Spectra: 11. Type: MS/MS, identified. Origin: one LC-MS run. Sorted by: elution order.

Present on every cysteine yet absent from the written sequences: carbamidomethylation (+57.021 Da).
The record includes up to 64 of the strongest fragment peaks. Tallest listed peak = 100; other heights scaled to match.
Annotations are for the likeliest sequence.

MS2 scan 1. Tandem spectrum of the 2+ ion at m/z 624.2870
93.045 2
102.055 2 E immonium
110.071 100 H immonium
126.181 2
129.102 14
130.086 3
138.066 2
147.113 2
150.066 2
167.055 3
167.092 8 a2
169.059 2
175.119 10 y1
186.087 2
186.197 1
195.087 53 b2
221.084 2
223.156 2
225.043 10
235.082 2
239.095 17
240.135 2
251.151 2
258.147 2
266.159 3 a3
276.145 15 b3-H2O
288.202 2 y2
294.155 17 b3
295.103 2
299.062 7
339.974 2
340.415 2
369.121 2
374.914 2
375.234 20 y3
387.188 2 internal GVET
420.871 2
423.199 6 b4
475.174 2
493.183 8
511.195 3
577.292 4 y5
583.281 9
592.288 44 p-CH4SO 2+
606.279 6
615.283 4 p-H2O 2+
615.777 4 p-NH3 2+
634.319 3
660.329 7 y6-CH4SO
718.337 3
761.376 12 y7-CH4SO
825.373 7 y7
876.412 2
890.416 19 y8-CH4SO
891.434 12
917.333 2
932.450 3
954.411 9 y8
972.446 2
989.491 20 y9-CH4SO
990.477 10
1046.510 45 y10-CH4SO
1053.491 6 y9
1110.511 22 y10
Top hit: HGVETM[Oxidation]SDSLR
Confidence in the match: secure
Formula: C49H82N16O20S; Mass error: -1.4 ppm; Protein match: E1.1.1.30 (MEDL_3187, A0A8S3PUW0)

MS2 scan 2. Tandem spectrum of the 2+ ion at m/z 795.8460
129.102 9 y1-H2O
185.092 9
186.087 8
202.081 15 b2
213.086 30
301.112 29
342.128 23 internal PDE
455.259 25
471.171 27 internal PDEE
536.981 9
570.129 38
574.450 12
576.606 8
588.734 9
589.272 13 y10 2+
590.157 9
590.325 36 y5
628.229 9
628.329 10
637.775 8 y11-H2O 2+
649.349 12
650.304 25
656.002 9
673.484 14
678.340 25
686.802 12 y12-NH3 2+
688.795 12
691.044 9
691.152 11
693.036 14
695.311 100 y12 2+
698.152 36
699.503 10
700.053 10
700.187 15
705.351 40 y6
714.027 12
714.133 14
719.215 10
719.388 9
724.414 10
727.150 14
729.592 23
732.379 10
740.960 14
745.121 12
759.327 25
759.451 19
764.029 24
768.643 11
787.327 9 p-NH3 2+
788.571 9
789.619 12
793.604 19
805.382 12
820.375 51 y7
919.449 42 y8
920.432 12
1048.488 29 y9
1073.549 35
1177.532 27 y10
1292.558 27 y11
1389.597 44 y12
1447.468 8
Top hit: SNPDEEVDDGRETK
Confidence in the match: secure
Formula: C62H99N19O30; Mass error: -1.9 ppm; Protein match: Adenylate cyclase type 9 (MEDL_18127, A0A8S3RER8)

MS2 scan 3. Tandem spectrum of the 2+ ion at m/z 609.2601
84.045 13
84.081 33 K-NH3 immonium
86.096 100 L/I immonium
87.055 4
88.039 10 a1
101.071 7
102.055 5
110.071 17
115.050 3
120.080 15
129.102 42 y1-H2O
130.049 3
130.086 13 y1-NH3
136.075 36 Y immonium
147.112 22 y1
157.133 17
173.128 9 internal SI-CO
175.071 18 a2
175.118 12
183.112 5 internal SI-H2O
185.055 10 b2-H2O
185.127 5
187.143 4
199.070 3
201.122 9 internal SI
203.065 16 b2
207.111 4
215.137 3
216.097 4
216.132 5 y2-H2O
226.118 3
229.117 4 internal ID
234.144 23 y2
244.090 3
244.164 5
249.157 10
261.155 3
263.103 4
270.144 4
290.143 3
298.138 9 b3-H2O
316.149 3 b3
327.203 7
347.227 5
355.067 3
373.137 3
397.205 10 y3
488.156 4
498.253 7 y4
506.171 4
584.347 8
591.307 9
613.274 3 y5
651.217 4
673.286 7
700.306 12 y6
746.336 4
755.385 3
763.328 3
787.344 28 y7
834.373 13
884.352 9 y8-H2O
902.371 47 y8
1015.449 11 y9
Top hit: DSIDSSDTYSK
Confidence in the match: secure
Formula: C49H76N12O24; Mass error: -3.2 ppm; Protein match: DUF7789 domain-containing protein (MEDL_66218, A0A8S3VAJ5)

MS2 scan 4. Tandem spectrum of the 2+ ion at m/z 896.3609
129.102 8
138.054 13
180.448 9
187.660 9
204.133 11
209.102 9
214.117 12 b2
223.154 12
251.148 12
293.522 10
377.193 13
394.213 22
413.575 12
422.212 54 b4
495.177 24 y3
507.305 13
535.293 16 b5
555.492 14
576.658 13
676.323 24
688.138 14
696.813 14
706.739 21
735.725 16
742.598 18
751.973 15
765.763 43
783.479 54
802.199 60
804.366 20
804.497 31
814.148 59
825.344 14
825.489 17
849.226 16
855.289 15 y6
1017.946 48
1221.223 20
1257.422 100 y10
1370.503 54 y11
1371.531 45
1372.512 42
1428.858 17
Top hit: VNAHLSAEDMNDCCR
Confidence in the match: probable
Formula: C68H110N24O27S3; Mass error: -3.5 ppm; Protein match: Cathepsin B-like cysteine proteinase (MEDL_62727, A0A8S3UY23)

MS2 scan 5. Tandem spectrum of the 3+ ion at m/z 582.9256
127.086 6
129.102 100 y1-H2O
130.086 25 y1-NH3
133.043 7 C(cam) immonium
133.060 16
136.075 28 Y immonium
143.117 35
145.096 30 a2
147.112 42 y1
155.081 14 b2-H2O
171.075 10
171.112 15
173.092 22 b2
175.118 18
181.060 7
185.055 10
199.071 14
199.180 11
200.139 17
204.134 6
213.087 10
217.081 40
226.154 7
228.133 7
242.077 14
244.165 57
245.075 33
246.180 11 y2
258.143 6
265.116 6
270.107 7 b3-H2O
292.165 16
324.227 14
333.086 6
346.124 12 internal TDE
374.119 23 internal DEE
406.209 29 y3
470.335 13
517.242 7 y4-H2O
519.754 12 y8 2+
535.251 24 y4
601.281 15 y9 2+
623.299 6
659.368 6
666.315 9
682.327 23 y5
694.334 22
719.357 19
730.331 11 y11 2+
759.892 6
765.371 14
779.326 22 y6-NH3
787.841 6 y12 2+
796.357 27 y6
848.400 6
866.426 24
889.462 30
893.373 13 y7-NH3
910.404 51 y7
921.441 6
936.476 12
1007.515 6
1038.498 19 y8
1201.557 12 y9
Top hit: ATDEEYKNNFECVK
Confidence in the match: secure
Formula: C74H111N19O28S; Mass error: -1.0 ppm; Protein match: GPR158/179 extracellular domain-containing protein (MEDL_55765, A0A8S3UBG0)

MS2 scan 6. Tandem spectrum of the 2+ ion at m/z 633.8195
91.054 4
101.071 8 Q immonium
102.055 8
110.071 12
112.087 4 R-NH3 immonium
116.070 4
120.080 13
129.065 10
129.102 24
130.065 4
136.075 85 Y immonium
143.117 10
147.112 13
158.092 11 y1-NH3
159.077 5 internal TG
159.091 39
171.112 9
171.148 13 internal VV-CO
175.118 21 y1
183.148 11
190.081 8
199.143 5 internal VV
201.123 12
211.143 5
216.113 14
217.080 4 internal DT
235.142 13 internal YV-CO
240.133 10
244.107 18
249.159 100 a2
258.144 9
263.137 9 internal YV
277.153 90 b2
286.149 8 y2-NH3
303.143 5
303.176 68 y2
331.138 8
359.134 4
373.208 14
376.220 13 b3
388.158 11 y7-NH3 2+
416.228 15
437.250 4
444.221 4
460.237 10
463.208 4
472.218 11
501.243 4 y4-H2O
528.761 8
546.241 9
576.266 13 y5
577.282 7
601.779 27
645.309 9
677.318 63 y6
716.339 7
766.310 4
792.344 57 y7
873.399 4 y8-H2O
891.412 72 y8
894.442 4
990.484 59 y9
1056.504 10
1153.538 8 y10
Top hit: IYVVDTGTDQR
Confidence in the match: secure
Formula: C54H87N15O20; Mass error: -0.6 ppm; Protein match: SELENBP1 (MEDL_16819, A0A8S3R0G6)

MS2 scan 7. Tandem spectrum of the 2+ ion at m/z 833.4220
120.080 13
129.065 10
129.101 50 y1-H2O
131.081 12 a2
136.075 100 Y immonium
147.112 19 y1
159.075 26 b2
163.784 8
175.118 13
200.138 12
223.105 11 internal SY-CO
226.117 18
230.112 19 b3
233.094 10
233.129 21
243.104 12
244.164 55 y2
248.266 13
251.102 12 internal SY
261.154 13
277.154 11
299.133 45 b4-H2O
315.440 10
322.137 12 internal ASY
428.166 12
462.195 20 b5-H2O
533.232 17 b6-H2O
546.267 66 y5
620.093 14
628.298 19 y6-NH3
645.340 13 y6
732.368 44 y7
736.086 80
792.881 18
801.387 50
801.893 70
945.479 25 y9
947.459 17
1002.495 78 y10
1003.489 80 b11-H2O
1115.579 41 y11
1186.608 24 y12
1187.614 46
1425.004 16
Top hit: SAASYALGNVSVGNMPK
Confidence in the match: probable
Formula: C71H116N20O24S; Mass error: +6.1 ppm; Protein match: CAND1 (MEDL_44298, A0A8S3TDR3)

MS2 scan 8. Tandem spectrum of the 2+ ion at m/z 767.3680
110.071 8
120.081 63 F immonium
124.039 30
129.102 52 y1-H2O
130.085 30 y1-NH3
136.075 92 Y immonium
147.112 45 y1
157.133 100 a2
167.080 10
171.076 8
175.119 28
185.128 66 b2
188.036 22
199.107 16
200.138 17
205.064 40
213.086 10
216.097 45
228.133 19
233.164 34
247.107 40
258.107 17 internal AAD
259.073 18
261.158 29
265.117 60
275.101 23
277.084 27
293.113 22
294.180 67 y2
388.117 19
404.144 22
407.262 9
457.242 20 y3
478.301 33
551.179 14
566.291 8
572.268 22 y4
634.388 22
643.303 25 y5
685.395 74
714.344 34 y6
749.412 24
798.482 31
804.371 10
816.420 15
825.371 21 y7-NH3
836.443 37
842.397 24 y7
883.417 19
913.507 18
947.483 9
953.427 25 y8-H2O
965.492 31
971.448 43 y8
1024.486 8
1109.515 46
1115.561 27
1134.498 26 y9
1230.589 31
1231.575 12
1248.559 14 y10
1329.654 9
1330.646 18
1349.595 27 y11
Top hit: AITNYEQAADYFK
Confidence in the match: secure
Formula: C70H100N16O23; Mass error: +4.4 ppm
Apparently also in the isolation window: EYEM[Oxidation]ESDGVALFK (2+), giving b2 293.113, y3 407.262, y4 478.301, y6 634.388, y7 749.412, y8 836.443, y9 965.492

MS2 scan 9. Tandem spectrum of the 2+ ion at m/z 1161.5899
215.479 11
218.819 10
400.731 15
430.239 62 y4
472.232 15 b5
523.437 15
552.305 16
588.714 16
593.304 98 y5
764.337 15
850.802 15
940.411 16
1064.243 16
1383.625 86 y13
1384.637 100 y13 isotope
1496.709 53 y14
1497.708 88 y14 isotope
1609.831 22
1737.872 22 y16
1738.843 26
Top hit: TALDAIQILGGNGYINDYPTGR
Confidence in the match: probable
Formula: C102H160N28O34; Mass error: +0.0 ppm

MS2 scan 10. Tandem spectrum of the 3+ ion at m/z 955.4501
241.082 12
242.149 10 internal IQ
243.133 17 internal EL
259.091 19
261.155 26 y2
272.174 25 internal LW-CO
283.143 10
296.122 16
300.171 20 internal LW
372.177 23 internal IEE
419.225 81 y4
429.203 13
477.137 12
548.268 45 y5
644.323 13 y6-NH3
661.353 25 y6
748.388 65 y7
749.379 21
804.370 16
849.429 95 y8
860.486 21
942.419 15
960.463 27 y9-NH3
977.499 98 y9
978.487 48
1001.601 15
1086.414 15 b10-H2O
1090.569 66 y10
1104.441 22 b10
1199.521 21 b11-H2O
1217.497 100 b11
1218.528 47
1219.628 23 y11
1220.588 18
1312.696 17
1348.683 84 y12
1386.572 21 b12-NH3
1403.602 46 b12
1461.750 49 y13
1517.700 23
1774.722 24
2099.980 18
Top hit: EKETGDEDAELWIEEIQTSIESANK
Confidence in the match: secure
Formula: C121H190N30O50; Mass error: +1.3 ppm; Protein match: Ras GTPase-activating-like protein IQGAP1,Ras GTPase-activating-like protein IQGAP3,Ras GTPase-activating-like protein IQGAP2 (MEDL_30399, A0A8S3S8P5)

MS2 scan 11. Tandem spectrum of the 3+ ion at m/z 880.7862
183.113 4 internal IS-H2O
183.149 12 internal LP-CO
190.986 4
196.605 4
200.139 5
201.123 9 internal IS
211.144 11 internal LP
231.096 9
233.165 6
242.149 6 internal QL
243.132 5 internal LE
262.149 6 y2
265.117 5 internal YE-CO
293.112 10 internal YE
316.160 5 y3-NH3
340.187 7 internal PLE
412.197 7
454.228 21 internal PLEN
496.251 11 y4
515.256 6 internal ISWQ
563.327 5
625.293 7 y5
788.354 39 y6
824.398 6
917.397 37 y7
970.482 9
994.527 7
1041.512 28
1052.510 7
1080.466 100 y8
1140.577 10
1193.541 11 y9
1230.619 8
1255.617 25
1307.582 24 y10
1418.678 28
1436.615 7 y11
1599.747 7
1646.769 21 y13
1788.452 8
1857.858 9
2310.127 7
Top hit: GVISWQLPLPLENIYEYEYASR
Confidence in the match: probable
Formula: C124H182N28O36; Mass error: +3.6 ppm

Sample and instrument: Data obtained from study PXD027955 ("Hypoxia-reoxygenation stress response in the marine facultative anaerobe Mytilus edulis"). Taxon: Mytilus edulis. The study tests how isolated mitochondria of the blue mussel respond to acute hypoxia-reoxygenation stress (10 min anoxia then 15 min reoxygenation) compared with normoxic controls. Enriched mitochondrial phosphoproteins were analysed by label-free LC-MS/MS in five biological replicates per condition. Sample details: material: digestive gland mitochondria; extract: phosphoprotein enrichment; treatment: normoxic control. Digest: trypsin. MS used: Q Exactive.